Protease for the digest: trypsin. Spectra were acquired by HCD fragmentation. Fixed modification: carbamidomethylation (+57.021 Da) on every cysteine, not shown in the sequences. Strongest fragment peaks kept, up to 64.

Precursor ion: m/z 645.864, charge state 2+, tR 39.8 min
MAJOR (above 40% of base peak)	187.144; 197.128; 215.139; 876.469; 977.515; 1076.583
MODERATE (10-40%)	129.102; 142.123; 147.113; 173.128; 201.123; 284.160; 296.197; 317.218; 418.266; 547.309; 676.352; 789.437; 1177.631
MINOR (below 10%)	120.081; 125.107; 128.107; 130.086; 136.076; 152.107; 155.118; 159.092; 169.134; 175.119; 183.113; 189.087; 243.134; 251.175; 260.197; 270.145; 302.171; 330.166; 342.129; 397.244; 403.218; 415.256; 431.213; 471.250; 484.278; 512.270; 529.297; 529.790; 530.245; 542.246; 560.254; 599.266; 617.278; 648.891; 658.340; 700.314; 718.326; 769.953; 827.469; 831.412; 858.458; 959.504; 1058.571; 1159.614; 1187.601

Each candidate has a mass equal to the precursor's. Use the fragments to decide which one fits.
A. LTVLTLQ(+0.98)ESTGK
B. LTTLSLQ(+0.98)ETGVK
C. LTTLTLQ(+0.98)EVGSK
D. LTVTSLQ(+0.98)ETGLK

Which one? D, LTVTSLQ(+0.98)ETGLK.

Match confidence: 99%
Fragment annotation: y1-H2O = 129.102, y1-NH3 = 130.086, y1 = 147.113, int(TV-CO) = 173.128, int(TV-H2O) = 183.113, a2 = 187.144, int(TS) = 189.087, b2-H2O = 197.128, int(TV) = 201.123, b2 = 215.139, int(LQ(+0.98)) = 243.134, y2 = 260.197, int(TVT-H2O) = 284.160, b3-H2O = 296.197, int(TVT) = 302.171, y3 = 317.218, y6-NH3++ = 330.166, b4-H2O = 397.244, b4 = 415.256, y4 = 418.266, int(TSLQ(+0.98)) = 431.213, b5-H2O = 484.278, y5-H2O = 529.297, y10-H2O++ = 529.790, y5 = 547.309, y6-H2O = 658.340, y6 = 676.352, y7 = 789.437, y8-H2O = 858.458, y8 = 876.469, y9-H2O = 959.504, y9 = 977.515, y10-H2O = 1058.571, y10 = 1076.583, y11-H2O = 1159.614, y11 = 1177.631